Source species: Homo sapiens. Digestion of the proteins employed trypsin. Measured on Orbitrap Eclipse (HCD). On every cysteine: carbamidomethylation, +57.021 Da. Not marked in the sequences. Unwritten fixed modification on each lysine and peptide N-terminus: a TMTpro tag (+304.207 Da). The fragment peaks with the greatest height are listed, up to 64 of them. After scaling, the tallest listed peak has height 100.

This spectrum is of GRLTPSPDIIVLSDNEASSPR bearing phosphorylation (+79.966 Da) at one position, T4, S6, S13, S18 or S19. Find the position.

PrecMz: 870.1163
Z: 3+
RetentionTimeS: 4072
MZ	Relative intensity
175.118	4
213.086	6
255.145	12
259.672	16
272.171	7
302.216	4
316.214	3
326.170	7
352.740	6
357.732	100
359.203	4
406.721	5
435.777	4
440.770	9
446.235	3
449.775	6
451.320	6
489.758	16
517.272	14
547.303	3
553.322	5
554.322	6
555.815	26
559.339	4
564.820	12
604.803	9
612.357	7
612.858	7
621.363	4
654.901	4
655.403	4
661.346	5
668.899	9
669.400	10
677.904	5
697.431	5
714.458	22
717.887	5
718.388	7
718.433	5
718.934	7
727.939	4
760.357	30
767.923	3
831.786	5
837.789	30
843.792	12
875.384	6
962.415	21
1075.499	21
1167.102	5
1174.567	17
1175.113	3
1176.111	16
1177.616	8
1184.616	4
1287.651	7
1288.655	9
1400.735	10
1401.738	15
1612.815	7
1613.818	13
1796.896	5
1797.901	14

The modification is located at T4, i.e. GRLT[Phospho]PSPDIIVLSDNEASSPR. The evidence from b4++ at 406.721 and y17+ at 1796.896 fits T4 and not S6. T4 accounts for y9+ at 962.415, y10+ at 1075.499 and y11+ at 1174.567, which S13 cannot do. Ion evidence (y7+ at 760.357, y9+ at 962.415 and y10+ at 1075.499) fits T4, not S18.

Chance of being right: 0.99
Peak assignments: 357.73 b4-H3PO4++ | 760.36 y7+ | 555.82 b8-H3PO4++ | 714.46 b4-H3PO4+ | 962.42 y9+ | 1075.50 y10+ | 1174.57 y11+ | 259.67 b2++ | 489.76 b6-H2O++ | 1401.74 y13+ M+1 | 517.27 y5+ | 1613.82 y15+ M+1 | 255.15 y2-NH3+ | 1400.74 y13+ | 669.40 b10-H3PO4++ M+1 | 668.90 b10-H3PO4++ | 604.80 b8++ | 1288.66 y12+ M+1 | 1612.82 y15+ | 718.39 b10++ M+1 | 326.17 int PDI | 612.86 b9-H3PO4++ M+1 | 272.17 y2+ | 1287.65 y12+ | 718.93 b11-H3PO4++ M+1 | 612.36 b9-H3PO4++ | 875.38 y8+ | 213.09 int PD | 449.78 b6-H3PO4++ | 1796.90 y17+ | 717.89 b10++ | 661.35 b9++ | 718.43 b11-H3PO4++ | 406.72 b4++ | 359.20 y3+ | 175.12 y1+ | 446.24 y4+ | 316.21 b3++